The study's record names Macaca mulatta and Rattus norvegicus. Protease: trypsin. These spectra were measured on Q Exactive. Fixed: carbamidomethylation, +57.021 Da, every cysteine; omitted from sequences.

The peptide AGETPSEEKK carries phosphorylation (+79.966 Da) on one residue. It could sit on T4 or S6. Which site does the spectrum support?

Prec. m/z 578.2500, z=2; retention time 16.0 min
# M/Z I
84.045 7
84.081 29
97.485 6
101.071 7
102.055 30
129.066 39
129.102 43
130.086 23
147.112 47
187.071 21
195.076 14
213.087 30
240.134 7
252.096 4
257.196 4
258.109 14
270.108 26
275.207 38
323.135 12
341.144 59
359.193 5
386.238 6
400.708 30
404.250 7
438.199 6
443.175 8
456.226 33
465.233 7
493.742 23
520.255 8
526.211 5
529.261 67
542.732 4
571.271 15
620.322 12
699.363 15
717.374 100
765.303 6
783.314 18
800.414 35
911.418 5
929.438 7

The modified site is T4, giving AGET[Phospho]PSEEKK. The ions y6(2+) at 359.193, y5 at 620.322 and y6 at 717.374 fit T4 and not S6.

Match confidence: confident
Peak annotations:
immonium E-H2O	84.045
immonium K-NH3	84.081
a2	101.071
immonium E	102.055
b2	129.066
y1-H2O	129.102
y1-NH3	130.086
y1	147.112
int. GE	187.071
y2-H2O	257.196
b3	258.109
y2	275.207
b4-H3PO4	341.144
y6(2+)	359.193
y3-H2O	386.238
y7-H3PO4(2+)	400.708
y3	404.250
b5-H3PO4	438.199
int. PSEE	443.175
y8-H3PO4(2+)	465.233
y9-H3PO4(2+)	493.742
precursor-H3PO4(2+)	529.261
y9(2+)	542.732
int. PSEEK	571.271
y5	620.322
y6-H2O	699.363
y6	717.374
b8-H3PO4	783.314
y7-H3PO4	800.414
b9-H3PO4	911.418